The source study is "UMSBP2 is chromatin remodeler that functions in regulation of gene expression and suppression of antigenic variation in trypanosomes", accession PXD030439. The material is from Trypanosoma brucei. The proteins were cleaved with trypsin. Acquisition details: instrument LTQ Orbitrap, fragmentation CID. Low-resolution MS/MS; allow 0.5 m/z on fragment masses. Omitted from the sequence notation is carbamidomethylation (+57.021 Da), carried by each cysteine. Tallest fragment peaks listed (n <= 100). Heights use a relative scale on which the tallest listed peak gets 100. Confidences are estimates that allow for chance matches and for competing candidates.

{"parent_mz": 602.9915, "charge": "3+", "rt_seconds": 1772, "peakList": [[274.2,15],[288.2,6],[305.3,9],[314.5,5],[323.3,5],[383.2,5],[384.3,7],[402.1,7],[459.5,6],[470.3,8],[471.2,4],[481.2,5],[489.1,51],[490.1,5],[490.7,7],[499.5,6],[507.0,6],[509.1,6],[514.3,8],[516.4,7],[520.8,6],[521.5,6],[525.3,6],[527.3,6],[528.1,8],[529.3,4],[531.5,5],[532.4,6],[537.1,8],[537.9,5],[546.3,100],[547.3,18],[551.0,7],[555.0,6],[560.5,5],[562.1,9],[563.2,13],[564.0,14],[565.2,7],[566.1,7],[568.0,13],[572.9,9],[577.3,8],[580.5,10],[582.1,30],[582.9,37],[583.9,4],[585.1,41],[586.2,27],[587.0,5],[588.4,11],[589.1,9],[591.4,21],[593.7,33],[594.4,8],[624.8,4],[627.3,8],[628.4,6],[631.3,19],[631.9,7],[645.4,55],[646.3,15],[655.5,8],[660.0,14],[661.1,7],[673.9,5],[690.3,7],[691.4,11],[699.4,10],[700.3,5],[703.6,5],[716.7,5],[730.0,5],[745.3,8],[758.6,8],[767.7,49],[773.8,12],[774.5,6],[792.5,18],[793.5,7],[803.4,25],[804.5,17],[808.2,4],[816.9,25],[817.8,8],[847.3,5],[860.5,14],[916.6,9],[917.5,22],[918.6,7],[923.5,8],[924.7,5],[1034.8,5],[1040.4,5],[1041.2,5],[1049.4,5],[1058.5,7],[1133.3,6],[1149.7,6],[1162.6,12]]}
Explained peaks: y5 546.3; y6 645.4; b15 2+ 767.7; b11 2+ 582.1; b16 2+ 816.9; b12 2+ 631.3; y5 iso1 547.3; y7 792.5; y6 iso1 646.3; y2 274.2; b13 2+ 660.0; b11 1162.6; b7 699.4; b11-H2O 2+ 572.9; y8 923.5; y6-H2O 627.3; y3-H2O 384.3; y7 iso1 793.5; y13 2+ 690.3; y10 2+ 555.0; b7 iso1 700.3; b5-H2O 481.2
Peptide: AKIDAVTGQMFVGSQVR
Match confidence: near certain, 99%
Formula: C78H131N23O24S | Calculated monoisotopic mass: 1805.9458 Da | Error: +3.8 ppm | Explained intensity: 37% | Backbone bonds with an ion: 9 of 16 | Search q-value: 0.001 | Precursor neutral mass: 1805.953 Da